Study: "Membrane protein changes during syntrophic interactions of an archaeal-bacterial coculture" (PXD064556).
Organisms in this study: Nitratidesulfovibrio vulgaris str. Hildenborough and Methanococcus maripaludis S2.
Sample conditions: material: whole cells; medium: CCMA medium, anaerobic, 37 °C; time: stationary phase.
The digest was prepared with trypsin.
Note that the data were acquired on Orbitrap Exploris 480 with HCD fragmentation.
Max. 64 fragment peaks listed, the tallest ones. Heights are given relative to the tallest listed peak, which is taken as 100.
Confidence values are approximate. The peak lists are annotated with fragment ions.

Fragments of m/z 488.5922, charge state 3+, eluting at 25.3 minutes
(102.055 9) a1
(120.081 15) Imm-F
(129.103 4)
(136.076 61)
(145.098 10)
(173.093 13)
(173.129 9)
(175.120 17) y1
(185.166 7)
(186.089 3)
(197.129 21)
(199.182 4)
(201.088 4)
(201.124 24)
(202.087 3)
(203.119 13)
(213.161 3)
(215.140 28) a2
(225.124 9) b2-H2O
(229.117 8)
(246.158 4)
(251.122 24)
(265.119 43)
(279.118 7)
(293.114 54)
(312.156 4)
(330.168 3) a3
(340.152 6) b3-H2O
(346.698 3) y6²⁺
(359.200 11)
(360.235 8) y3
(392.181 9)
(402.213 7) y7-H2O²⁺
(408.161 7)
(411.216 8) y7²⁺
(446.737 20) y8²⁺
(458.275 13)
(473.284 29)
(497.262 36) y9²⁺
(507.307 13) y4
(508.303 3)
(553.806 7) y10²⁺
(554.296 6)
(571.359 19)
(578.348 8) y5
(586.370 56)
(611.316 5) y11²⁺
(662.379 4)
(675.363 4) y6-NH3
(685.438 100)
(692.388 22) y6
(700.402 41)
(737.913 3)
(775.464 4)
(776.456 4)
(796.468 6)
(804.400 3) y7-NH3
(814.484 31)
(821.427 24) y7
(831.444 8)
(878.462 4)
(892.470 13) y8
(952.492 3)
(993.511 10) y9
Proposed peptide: ELDLTAENAFGKR [99%]
Calculated monoisotopic mass: 1462.7416 Da
Error: +9.0 ppm
Bond coverage: 10 of 12
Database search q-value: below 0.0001
Protein: peptidylprolyl isomerase (slyD, Q6LZQ2)
Residues: 70-82
Taxon: Methanococcus maripaludis
Measured neutral mass: 1462.755 Da
Order taken from the database: E1-L2, G11-K12
Looks chimeric with: YEVINLAR/2 at m/z 489.28, with y2 246.158, b2 293.114, b3 392.181, y4 473.284, y5 586.370, y6 685.438, y7 814.484